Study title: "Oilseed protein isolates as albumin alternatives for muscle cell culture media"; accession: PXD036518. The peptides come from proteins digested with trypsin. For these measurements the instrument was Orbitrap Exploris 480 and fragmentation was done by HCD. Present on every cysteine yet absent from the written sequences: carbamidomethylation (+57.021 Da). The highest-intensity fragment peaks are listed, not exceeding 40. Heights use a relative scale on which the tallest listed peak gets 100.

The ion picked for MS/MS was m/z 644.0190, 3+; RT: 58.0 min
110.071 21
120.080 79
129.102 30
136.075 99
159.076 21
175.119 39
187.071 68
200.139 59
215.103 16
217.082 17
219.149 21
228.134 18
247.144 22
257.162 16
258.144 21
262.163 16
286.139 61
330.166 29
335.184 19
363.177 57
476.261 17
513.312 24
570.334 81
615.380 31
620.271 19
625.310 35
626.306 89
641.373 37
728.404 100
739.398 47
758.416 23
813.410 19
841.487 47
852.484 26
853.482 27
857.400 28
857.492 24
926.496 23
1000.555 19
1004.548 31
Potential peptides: {"NLGTIDQALYLSAGPIQR": "99%"}
Mods: none
Molecular formula: C85H140N24O27
Monoisotopic mass: 1929.0320 Da
Precursor error: +1.7 ppm
Share of listed intensity explained: 44%
Backbone bonds with an ion: 9 of 17
Protein: (rape) hypothetical protein (BnaA05g15190D, A0A078I2U5)
Residues: 31-48
Order not fixed by the main ion series: N1-L2, G3-A8, P15-Q17
Peaks accounted for:
* 175.119 = y1
* 513.312 = y4
* 257.162 = y4(2+)
* 570.334 = y5
* 641.373 = y6
* 728.404 = y7
* 841.487 = y8
* 1004.548 = y9
* 228.134 = b2
* 813.410 = b8
* 926.496 = b9
* 200.139 = a2
* 159.076 = internal GT
* 330.166 = internal TID
* 136.075 = immonium Y